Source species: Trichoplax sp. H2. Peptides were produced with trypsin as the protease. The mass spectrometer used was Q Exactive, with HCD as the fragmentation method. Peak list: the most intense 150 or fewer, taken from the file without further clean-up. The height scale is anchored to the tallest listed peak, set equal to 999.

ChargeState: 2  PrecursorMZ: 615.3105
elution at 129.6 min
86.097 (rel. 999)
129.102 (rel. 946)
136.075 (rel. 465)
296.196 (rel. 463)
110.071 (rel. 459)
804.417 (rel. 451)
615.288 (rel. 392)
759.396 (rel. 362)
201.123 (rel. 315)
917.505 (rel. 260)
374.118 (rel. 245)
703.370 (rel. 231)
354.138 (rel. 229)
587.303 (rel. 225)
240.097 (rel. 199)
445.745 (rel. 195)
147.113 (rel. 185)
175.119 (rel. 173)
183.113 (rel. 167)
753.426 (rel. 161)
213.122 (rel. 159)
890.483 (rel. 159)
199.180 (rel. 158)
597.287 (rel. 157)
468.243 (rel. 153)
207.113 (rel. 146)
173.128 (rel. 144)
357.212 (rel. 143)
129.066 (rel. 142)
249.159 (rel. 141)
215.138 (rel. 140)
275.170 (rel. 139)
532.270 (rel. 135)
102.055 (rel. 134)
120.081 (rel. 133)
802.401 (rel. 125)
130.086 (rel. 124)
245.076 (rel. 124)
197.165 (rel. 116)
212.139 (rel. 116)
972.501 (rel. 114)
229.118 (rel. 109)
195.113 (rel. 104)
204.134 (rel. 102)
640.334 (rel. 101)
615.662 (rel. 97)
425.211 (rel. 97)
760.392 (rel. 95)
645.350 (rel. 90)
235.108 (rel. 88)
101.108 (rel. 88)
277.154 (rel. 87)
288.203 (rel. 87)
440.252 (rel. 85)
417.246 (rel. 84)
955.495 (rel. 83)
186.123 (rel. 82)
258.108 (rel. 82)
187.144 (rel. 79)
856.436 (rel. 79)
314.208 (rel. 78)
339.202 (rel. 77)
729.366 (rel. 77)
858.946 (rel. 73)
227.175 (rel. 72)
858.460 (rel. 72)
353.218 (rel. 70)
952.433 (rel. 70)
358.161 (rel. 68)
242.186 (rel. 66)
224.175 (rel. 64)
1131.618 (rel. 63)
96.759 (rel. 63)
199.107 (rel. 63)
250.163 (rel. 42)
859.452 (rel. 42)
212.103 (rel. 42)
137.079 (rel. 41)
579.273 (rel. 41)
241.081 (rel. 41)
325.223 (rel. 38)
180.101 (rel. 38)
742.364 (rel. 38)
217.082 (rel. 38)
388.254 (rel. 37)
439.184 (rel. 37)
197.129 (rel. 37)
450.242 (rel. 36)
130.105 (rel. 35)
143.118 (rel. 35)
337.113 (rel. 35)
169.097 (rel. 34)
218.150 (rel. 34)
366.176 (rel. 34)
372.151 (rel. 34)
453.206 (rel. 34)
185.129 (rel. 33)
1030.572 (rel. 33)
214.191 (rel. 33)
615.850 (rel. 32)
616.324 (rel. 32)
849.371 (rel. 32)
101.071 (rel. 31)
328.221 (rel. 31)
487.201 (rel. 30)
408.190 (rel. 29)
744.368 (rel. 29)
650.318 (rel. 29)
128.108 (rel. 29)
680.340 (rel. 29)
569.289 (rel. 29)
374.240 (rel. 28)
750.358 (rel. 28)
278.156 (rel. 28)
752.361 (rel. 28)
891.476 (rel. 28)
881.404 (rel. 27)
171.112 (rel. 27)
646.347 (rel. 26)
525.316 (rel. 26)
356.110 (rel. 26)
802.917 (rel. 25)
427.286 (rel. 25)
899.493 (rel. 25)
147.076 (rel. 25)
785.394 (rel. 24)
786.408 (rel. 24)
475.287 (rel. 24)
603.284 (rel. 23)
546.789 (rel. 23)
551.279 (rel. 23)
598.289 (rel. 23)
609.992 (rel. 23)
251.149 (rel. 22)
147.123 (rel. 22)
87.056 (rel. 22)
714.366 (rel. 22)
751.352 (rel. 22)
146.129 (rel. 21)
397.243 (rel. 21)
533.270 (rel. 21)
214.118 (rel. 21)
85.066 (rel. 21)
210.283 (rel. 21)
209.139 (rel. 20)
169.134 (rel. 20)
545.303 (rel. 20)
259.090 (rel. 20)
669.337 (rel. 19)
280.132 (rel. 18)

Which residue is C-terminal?
Arginine [R].

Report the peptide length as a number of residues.
10 residues in total.

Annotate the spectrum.
175.119  y1 +R
288.203  y2 +L
417.246  y3 +E
532.270  y4 +D
645.350  y5 +L
759.396  y6 +N
858.460  y7 +V
972.501  y8 +N
258.108  b2 +EQ
372.151  b3 +N
742.364  y6-NH3
955.495  y8-NH3
240.097  b2-H2O
241.081  b2-NH3
354.138  b3-H2O
453.206  b4-H2O
680.340  b6-H2O
102.055  a1
358.161  int(LDE)
86.097  immonium L/I
87.056  immonium N
101.071  immonium Q
533.270  y4 M+1

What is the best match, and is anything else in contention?
EQNVNLDELR (confident, 99%)
Likely also present: KLDEEVAAVHLDHLGAK/3 at m/z 615.67, with y1 147.113, y2 218.150, b2 242.186, y3 275.170, b3 357.212, y4 388.254, y5 525.316, y6 640.334, b6 714.366, y7 753.426, b8 856.436, y8 890.483, y11 1131.618